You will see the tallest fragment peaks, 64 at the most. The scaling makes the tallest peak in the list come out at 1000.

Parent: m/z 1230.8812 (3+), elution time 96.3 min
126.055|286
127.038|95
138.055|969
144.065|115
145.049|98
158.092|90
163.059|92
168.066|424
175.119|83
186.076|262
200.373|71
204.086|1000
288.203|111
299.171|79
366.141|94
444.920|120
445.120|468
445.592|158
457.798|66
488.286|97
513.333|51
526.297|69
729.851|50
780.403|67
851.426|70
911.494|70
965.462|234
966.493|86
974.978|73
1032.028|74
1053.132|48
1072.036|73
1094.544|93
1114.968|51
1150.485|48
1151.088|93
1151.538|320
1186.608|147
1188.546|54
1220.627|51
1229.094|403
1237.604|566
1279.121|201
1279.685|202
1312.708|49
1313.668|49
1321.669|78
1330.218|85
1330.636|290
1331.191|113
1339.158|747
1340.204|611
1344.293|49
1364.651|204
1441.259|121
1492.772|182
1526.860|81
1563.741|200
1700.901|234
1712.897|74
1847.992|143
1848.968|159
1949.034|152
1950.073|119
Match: NALN(HexNAc2Hex5)LTFHAQNVGEGGAYEAELR
Conf.: good
Could also be: none
Molecular formula: C153H240N34O71; Calculated monoisotopic mass: 3689.6215 Da; Matched intensity: 50%; Backbone bonds with an ion: 11 of 22; From protein: Integrin alpha-5 (ITGA5, P08648)
Peak identities: oxonium HexNAc = 204.09, oxonium HexNAc fragment = 138.06, Y1 2+ = 1339.16, Y0 2+ = 1237.60, oxonium HexNAc-2H2O = 168.07, y11 = 1151.54, oxonium HexNAc-H2O = 186.08, y9 = 965.46, y13 = 1364.65, y15 = 1563.74, oxonium HexNAc fragment = 144.07, y2 = 288.20, y4 = 488.29, oxonium HexHexNAc = 366.14, a2 = 158.09, y1 = 175.12, b3 = 299.17, y18 2+ = 974.98, y7 = 851.43, b5 = 526.30, y6 = 780.40

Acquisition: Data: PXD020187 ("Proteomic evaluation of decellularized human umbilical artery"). The sample analysed here came from Homo sapiens. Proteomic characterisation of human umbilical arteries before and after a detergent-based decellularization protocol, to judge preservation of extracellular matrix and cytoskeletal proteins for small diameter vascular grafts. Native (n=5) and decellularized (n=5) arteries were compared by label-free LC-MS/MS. Sample details: material: umbilical artery; treatment: native (not decellularized). The digest was prepared with trypsin. Acquired on LTQ with HCD.